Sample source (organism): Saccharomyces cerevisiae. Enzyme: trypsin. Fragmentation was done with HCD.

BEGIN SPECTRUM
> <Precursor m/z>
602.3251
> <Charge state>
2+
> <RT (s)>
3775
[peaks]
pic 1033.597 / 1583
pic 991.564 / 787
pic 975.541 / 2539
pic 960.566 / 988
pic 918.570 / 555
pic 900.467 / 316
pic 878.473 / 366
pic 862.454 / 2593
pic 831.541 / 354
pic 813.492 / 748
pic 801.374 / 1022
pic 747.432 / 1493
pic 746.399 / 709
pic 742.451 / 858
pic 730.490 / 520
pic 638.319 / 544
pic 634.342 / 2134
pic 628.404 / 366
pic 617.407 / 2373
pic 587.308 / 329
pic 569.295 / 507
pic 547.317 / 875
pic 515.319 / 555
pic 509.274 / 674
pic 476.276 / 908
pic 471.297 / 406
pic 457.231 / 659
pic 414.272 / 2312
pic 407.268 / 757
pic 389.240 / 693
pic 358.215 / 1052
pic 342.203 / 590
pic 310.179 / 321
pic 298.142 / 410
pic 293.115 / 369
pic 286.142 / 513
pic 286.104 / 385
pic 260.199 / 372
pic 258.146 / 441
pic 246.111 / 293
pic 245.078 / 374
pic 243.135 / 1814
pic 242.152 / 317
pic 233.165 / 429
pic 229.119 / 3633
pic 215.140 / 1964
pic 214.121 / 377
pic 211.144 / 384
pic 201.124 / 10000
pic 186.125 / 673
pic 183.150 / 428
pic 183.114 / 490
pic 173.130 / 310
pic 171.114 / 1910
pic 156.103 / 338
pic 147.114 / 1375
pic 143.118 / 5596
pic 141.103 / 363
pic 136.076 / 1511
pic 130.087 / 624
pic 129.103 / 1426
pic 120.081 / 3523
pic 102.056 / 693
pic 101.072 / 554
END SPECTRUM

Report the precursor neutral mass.
Mass (neutral) 1202.636 Da, computed as (m/z − 1.00728) × 2.

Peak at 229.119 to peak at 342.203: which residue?
The spacing comes out at 113.084. That corresponds to leucine or isoleucine (L/I), residue mass 113.084.

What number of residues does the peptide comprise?
It has 11 residues.

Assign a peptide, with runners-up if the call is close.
{"DILDISASLEK": 0.90}

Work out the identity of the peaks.
immonium E (102.06); y1-H2O (129.10); y1-NH3 (130.09); y1 (147.11); a2 (201.12); b2 (229.12); SAS internal (246.11); y2-H2O (258.15); b3 (342.20); y3 (389.24); b4 (457.23); y4 (476.28); y5 (547.32); y6 (634.34); y7 (747.43); y8 (862.45); y9 (975.54)
Likely also present: AVDSTLPIFIK, charge 2, m/z 602.36; its peaks: b2 (171.11); y2 (260.20); b3 (286.14); y3 (407.27); b6 (587.31); y5 (617.41); y6 (730.49); y7 (831.54); y8 (918.57); y9 (1033.60)